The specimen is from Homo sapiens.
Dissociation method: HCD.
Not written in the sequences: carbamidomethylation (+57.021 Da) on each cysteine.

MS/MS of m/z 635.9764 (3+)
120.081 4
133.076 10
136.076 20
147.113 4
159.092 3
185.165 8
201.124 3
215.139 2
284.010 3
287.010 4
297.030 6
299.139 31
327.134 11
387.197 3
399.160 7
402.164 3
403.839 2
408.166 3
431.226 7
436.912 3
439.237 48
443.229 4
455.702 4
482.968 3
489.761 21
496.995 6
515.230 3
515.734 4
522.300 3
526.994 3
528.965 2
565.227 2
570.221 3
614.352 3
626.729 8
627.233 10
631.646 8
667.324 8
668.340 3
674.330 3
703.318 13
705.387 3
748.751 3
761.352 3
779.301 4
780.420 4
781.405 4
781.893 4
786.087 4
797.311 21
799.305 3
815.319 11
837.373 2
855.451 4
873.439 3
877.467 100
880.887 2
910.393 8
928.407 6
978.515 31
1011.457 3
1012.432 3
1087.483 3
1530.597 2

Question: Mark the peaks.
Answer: 147.11 (y1 +K), 667.32 (y5), 780.42 (y6 +L), 877.47 (y7 +P), 439.24 (y7(2+)), 978.52 (y8 +T), 489.76 (y8(2+)), 327.13 (b2 +YY), 570.22 (b5 +GGE), 815.32 (b8 +SAS), 928.41 (b9 +I), 797.31 (b8-H2O), 910.39 (b9-H2O), 299.14 (a2), 201.12 (int(SI)), 215.14 (int(IT)), 136.08 (imm(Y))

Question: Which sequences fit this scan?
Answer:
  YYGGESASITPLEDLYK | 99%